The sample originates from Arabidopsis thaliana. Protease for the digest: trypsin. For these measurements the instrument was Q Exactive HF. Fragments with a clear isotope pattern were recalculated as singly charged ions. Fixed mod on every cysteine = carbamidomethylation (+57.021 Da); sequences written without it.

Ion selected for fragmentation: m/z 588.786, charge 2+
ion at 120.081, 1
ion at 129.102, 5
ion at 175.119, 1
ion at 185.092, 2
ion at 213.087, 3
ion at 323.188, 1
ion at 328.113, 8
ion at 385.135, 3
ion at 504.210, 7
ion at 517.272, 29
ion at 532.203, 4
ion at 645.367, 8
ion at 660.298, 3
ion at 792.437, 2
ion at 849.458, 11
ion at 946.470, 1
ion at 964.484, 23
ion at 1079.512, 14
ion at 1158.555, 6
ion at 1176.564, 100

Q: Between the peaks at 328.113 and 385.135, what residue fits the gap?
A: The two peaks differ by 57.022; this matches glycine (G), residue mass 57.021.

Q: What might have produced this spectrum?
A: PDDGFKPTSGR - very strong, 99%

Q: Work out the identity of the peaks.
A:
1176.56	precursor+
517.27	y5+
964.48	y9+
1079.51	y10+
849.46	y8+
645.37	y6+
328.11	b3+
504.21	a5+
532.20	b5+
660.30	b6+
385.14	b4+
213.09	b2+
792.44	y7+
185.09	a2+
120.08	imm. F
175.12	y1+
946.47	y9-H2O+
323.19	y6++

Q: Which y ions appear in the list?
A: y1, y5, y6, y7, y8, y9 and y10.

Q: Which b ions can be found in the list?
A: b2, b3, b4, b5 and b6.